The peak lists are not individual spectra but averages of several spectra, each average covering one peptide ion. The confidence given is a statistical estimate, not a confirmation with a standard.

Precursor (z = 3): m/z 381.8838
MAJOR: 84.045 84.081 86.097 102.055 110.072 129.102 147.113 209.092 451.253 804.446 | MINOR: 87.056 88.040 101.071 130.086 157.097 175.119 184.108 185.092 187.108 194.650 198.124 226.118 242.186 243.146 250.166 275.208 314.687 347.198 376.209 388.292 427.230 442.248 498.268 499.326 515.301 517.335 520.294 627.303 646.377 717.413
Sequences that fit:
- NKPSAEELKK: 0.99
Molecular formula: C49H86N14O17 | Explained intensity: 76% | Bond coverage: 9 of 9 | Protein: Peptide methionine sulfoxide reductase MsrB (msrB, P0A746) | Location: 3-12 | Species: Escherichia coli | Stretches of unproven order: none
Peak assignments: 84.045 -> E-H2O immonium; 84.081 -> K-NH3 immonium; 86.097 -> L/I immonium; 87.056 -> a1+; 102.055 -> E immonium; 129.102 -> y1-H2O+; 130.086 -> y1-NH3+; 147.113 -> y1+; 194.650 -> y3++; 226.118 -> b2-NH3+; 243.146 -> b2+; 250.166 -> y4-H2O++; 275.208 -> y2+; 314.687 -> y5-H2O++; 376.209 -> parent-NH3+++; 388.292 -> y3+; 427.230 -> b4+; 442.248 -> y8-H2O++; 451.253 -> y8++; 498.268 -> b5+; 499.326 -> y4-H2O+; 515.301 -> y9++; 517.335 -> y4+; 627.303 -> internal PSAEEL; 646.377 -> y5+; 717.413 -> y6+; 804.446 -> y7+

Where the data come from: Sampled organism(s): Escherichia coli. Fragmentation | HCD.